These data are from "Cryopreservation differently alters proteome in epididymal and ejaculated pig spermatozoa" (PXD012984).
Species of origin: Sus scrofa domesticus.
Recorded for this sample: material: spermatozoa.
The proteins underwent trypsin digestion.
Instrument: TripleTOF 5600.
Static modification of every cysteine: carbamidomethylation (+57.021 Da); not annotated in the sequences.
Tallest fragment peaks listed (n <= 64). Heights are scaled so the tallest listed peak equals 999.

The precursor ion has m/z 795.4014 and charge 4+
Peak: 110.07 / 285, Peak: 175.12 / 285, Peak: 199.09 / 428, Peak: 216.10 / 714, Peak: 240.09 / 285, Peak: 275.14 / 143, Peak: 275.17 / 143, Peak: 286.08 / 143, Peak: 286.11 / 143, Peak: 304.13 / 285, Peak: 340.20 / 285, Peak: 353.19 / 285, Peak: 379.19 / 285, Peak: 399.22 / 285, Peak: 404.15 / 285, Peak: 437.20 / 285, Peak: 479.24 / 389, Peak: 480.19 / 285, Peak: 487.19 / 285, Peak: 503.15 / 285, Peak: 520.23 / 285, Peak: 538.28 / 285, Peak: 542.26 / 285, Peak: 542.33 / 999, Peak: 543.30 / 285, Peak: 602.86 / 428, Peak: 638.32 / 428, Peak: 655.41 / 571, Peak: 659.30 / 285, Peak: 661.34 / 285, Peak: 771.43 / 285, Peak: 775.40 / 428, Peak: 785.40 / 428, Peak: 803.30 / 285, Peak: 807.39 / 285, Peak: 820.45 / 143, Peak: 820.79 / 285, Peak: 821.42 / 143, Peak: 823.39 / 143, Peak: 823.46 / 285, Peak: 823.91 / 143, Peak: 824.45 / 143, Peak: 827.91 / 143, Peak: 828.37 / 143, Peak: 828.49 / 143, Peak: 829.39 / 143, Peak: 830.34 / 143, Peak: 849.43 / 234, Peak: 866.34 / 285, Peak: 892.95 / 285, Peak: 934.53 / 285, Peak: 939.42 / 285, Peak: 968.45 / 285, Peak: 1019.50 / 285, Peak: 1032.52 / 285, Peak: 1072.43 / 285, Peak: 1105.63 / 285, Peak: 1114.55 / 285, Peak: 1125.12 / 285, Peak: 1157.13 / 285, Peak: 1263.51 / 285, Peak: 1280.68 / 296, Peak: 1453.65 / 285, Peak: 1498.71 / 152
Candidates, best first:
* SQSSNDTFPTAM[Oxidation]HIAAAVEVHEALLPGLQK (good, 90%)
Modifications: oxidation on M12
Elemental formula: C138H220N38O46S
Theoretical neutral mass: 3177.5765 Da
Cleavages seen: 10 of 29
Observed mass: 3177.576 Da
Residues the ladder does not order: S1-Q2, S3-D6, P9-I14, A15-E19, H21-L24, P26-L28, Q29-K30
Marked peaks: 110.07 -> H immonium | 216.10 -> b_2 | 275.17 -> y_2 | 286.11 -> b_3-NH3 | 399.22 -> int(AVEV) | 542.33 -> y_5 | 602.86 -> y_11++ | 655.41 -> y_6 | 771.43 -> y_22+++ | 820.45 -> y_23+++ | 823.46 -> y_16++ | 1105.63 -> y_10 | 1280.68 -> y_24++